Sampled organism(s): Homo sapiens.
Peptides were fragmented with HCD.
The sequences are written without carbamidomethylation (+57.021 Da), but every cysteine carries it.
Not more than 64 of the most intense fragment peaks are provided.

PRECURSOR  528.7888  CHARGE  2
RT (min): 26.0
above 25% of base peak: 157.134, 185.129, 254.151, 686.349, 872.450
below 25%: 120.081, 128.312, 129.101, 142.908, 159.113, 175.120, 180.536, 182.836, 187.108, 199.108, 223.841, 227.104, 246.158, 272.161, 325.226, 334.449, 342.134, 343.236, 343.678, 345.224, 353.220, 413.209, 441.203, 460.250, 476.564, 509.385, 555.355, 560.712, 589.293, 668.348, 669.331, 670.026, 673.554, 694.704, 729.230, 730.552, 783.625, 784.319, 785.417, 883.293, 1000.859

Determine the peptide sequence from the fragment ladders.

Neutral precursor mass: 1055.563 Da, from m/z 528.7888 at charge 2+.

For the y series, read from the C-terminus and start from water plus a proton (19.018):
y1 175.120: +156.102 = R
y2 246.158: +71.038 = A
y3 345.224: +99.066 = V
y4 460.250: +115.026 = D
y5 589.293: +129.043 = E
y6 686.349: +97.056 = P
y7 785.417: +99.068 = V
y8 872.450: +87.033 = S
From the final y ion to the whole peptide (MH+): 184.12 = a gap (could be A + L/I, in either order)

From a start of one proton (1.007), the b ions read from the N-terminal end:
b2 185.129: +184.122 = a gap (could be A + L/I, in either order)
b3 272.161: +87.032 = S

What the steps support is (184.122 Da)SVPEDVAR; they leave the rest open.

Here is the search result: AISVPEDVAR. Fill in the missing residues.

AI accounts for the 184.122 gap (calc. 184.121).
Its calculated mass is 1055.561 Da, and the precursor gives 1055.563.

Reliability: 0.99
Peak assignments: 157.134 -> a2, 159.113 -> internal-SV-CO, 175.120 -> y1, 185.129 -> b2, 187.108 -> internal-SV, 199.108 -> internal-PE-CO, 227.104 -> internal-PE, 246.158 -> y2, 254.151 -> b3-H2O, 272.161 -> b3, 343.678 -> y6²⁺, 345.224 -> y3, 353.220 -> b4-H2O, 460.250 -> y4, 589.293 -> y5, 686.349 -> y6, 785.417 -> y7, 872.450 -> y8